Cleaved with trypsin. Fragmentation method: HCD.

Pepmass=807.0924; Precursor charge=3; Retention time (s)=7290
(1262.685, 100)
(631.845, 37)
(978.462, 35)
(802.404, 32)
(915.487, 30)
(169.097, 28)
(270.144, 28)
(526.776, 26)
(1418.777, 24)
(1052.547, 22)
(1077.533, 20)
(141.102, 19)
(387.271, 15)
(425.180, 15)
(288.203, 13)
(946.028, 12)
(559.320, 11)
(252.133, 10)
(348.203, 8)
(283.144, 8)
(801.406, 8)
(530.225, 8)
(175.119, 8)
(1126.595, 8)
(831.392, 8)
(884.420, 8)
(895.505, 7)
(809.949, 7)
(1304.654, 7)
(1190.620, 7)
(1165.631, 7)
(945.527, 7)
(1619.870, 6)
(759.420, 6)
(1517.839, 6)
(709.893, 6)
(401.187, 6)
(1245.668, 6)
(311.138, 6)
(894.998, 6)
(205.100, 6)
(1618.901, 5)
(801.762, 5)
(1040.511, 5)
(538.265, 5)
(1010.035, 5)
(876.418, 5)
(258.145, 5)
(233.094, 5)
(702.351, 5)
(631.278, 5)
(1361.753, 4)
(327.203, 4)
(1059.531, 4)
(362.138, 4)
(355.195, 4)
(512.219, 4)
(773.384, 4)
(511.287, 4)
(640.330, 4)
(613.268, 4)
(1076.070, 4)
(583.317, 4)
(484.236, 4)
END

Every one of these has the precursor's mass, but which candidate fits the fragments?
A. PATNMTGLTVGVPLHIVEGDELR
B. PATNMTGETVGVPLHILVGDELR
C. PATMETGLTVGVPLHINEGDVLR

Which one? C, PATMETGLTVGVPLHINEGDVLR. b and y ions matched: 4 for A, 4 for B and 27 for C.

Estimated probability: 99%
Fragment matches: a2 = 141.102; b2 = 169.097; y1 = 175.119; internal-TM-CO = 205.100; internal-TM = 233.094; b3-H2O = 252.133; internal-TVG = 258.145; b3 = 270.144; y2 = 288.203; internal-PLH = 348.203; internal-TME = 362.138; y3 = 387.271; b4 = 401.187; b5-H2O = 512.219; y9++ = 526.776; b5 = 530.225; y5 = 559.320; y10++ = 583.317; b6-H2O = 613.268; b6 = 631.278; y11++ = 631.845; y13++ = 709.893; y14++ = 759.420; y7 = 802.404; y15++ = 809.949; b9-H2O = 884.420; y17++ = 894.998; y17++ iso1 = 895.505; y8 = 915.487; y18++ = 945.527; y18++ iso1 = 946.028; y19++ = 1010.035; b11-H2O = 1040.511; y9 = 1052.547; y10 = 1165.631; y11-NH3 = 1245.668; y11 = 1262.685; y12 = 1361.753; y13 = 1418.777; y14 = 1517.839; y15 = 1618.901